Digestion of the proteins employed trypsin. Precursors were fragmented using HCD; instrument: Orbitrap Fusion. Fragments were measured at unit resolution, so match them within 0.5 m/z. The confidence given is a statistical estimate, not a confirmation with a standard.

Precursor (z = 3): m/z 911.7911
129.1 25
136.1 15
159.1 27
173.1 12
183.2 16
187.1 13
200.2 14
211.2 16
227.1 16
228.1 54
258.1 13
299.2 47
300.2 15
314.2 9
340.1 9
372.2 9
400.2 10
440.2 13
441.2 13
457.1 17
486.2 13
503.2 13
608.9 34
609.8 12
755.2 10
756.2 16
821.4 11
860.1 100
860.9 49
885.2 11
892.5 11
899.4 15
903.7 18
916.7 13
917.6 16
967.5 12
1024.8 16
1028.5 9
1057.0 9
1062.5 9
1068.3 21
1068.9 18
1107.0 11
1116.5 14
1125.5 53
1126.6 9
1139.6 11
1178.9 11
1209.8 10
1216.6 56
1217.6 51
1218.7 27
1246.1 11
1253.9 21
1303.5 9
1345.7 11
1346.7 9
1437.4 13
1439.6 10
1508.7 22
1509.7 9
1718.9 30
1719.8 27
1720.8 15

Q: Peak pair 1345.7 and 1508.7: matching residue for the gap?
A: Spacing 163.0 -> tyrosine (Y), residue mass 163.1.

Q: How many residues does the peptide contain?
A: The peptide is 24 residues long.

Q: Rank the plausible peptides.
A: INAWNSDTLPIYEPGLKEVVESCR
Probability correct: 0.99

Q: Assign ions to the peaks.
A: 183.2 is y3(2+), 821.4 is y7, 1062.5 is y9, 1216.6 is y11, 608.9 is y11(2+), 1345.7 is y12, 1508.7 is y13, 755.2 is y13(2+), 1718.9 is y15, 860.1 is y15(2+), 916.7 is y16(2+), 967.5 is y17(2+), 1024.8 is y18(2+), 1068.3 is y19(2+), 1125.5 is y20(2+), 1253.9 is y22(2+), 228.1 is b2, 299.2 is b3, 211.2 is b2-17, 200.2 is a2, 136.1 is Y immonium, 159.1 is W immonium, 1217.6 is y11 iso1, 1346.7 is y12 iso1, 1509.7 is y13 iso1, 1719.8 is y15 iso1

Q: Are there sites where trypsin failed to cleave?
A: The missed-cleavage count is 1, with no cut after K17.

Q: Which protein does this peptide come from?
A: UDP-glucose 6-dehydrogenase (ugdh.S, Q56R95), residues 42 to 65 (other genes whose proteins hold it: 3).